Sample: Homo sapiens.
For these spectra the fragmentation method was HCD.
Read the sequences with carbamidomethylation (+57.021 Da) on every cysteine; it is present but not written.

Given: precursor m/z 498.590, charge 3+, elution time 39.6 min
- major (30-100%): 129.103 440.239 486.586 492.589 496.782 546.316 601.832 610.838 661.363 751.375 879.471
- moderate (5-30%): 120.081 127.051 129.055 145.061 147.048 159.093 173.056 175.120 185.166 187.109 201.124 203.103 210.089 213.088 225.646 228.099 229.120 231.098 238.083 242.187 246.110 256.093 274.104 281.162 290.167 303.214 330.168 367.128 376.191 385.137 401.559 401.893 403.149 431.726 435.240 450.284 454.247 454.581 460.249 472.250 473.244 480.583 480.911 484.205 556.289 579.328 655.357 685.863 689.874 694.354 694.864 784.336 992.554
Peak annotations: {"175.120": "y(1) +R", "303.214": "y(2) +K", "450.284": "y(3) +F", "225.646": "y(3)(2+)", "579.328": "y(4) +E", "290.167": "y(4)(2+)", "694.354": "y(5) +D", "751.375": "y(6) +G", "376.191": "y(6)(2+)", "879.471": "y(7) +K", "440.239": "y(7)(2+)", "992.554": "y(8) +L", "496.782": "y(8)(2+)", "546.316": "y(9)(2+) +V", "610.838": "y(10)(2+) +E", "661.363": "y(11)(2+) +T", "689.874": "y(12)(2+) +G", "460.249": "y(12)(3+)", "173.056": "b(2) +DG", "274.104": "b(3) +T", "403.149": "b(4) +E", "281.162": "y(4)-H2O(2+)", "431.726": "y(7)-NH3(2+)", "601.832": "y(10)-H2O(2+)", "256.093": "b(3)-H2O", "385.137": "b(4)-H2O", "484.205": "b(5)-H2O", "145.061": "a(2)", "246.110": "a(3)", "492.589": "parent-H2O(3+)", "201.124": "int(EV-CO)", "203.103": "int(TE-CO)", "213.088": "int(TE-H2O)", "229.120": "int(EV)", "231.098": "int(TE)", "242.187": "int(LK)", "330.168": "int(TEV)", "120.081": "F immonium"}
Best hit: DGTEVLKGDEFKR [90%]
Mods: none
Elemental formula: C64H104N18O23
Explained intensity: 72%
Bonds covered: 12 of 12
Protein match: Intraflagellar transport protein 81 homolog (IFT81, Q8WYA0)
Residues: 387-399
Species: Homo sapiens
Observed mass: 1492.748 Da